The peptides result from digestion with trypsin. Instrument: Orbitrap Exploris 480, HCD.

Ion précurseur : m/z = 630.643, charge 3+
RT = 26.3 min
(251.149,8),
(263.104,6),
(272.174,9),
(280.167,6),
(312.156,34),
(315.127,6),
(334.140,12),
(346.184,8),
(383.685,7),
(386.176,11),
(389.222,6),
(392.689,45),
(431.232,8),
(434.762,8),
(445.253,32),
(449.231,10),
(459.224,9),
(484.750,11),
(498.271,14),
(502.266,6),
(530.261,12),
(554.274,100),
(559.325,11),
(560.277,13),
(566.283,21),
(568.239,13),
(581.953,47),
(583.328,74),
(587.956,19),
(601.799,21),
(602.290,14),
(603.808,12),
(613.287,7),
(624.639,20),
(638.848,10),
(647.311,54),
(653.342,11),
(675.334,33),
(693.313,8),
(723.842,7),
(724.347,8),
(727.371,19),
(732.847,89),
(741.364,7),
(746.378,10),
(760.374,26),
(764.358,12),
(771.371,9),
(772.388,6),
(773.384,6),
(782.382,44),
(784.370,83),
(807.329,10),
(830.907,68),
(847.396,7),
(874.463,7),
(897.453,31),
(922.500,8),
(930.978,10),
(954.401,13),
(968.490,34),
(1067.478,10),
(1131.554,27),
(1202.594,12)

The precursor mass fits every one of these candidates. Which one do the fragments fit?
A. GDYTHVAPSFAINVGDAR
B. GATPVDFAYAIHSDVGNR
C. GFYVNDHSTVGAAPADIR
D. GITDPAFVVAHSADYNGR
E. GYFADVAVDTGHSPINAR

B fits best. Matches among the b and y ions: 1 for A, 18 for B, 0 for C, 1 for D and 0 for E.

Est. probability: 99%
Peaks accounted for: 251.149 internal-IH | 263.104 internal-DF | 312.156 internal-PVD | 334.140 internal-DFA | 346.184 y3 | 383.685 y7-H2O^2 | 392.689 y7^2 | 445.253 y4 | 449.231 y8^2 | 459.224 internal-PVDF | 484.750 y9^2 | 530.261 internal-PVDFA | 554.274 y15^3 | 560.277 y5 | 566.283 y10^2 | 587.956 y16^3 | 601.799 y11^2 | 624.639 p-H2O^3 | 647.311 y6 | 675.334 y12^2 | 723.842 y13-H2O^2 | 724.347 y13-H2O^2 M+1 | 732.847 y13^2 | 741.364 b8-H2O | 782.382 y14^2 | 784.370 y7 | 830.907 y15^2 | 897.453 y8 | 968.490 y9 | 1131.554 y10 | 1202.594 y11